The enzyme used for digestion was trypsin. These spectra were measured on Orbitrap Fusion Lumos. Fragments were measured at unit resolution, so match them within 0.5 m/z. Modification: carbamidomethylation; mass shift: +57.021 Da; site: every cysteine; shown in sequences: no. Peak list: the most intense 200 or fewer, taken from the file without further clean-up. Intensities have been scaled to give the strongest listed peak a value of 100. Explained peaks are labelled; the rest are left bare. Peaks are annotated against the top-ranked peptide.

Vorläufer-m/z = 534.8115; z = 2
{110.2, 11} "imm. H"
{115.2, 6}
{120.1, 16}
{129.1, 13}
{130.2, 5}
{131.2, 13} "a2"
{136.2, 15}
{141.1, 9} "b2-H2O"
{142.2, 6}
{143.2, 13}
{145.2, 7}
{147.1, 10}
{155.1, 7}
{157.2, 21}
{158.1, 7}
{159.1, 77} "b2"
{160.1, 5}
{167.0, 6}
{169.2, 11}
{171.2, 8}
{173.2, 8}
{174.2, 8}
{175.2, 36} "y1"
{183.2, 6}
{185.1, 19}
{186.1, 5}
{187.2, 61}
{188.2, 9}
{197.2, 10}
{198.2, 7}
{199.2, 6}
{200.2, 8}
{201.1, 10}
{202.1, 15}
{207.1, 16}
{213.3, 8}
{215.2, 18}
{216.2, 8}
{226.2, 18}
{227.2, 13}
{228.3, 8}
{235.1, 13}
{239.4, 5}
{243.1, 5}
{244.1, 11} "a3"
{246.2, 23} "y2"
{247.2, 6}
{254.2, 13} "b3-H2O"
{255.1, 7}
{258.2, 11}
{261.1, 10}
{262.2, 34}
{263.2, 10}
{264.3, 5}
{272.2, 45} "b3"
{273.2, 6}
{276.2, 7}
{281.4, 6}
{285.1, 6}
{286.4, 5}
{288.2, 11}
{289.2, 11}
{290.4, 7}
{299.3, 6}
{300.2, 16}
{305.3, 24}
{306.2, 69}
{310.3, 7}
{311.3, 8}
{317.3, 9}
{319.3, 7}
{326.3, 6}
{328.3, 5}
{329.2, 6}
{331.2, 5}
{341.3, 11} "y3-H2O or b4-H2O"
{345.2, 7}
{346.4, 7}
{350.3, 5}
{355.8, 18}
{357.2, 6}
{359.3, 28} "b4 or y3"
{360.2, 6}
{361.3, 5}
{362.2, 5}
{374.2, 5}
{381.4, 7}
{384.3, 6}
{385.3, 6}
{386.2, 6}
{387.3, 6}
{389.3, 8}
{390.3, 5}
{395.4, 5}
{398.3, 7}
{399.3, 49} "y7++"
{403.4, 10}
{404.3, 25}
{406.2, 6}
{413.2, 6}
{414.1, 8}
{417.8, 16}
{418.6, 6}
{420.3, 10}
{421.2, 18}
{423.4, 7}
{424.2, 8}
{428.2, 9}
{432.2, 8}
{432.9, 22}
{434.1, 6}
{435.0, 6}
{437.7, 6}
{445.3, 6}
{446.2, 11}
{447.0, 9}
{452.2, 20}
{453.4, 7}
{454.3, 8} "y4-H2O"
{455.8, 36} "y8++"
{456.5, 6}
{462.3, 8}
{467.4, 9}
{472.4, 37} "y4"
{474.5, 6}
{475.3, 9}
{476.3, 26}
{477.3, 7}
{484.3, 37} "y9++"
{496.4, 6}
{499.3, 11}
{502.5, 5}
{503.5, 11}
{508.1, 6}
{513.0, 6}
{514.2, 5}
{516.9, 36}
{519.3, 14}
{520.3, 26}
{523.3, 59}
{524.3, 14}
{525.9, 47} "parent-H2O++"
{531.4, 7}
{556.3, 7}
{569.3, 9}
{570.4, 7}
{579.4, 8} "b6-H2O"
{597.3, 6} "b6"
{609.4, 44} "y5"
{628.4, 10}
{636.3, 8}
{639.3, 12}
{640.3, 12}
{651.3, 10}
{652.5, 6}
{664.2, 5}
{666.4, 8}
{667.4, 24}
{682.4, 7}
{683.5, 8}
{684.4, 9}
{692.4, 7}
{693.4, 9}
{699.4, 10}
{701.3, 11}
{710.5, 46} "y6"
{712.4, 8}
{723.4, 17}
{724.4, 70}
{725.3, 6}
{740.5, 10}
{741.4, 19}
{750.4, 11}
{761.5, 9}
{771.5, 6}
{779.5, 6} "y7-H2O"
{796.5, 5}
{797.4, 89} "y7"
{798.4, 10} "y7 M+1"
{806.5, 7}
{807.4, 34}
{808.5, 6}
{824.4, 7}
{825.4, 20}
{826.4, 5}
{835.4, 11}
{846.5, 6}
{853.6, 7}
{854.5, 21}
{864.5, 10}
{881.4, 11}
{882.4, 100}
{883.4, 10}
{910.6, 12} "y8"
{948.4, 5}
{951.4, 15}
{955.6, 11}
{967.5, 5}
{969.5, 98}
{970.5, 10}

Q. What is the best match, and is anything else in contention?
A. TGLSTHLLAR
Probability: 0.99

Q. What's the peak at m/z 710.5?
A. m/z 710.5: y6, the last 6 residues (THLLAR), charge 1+.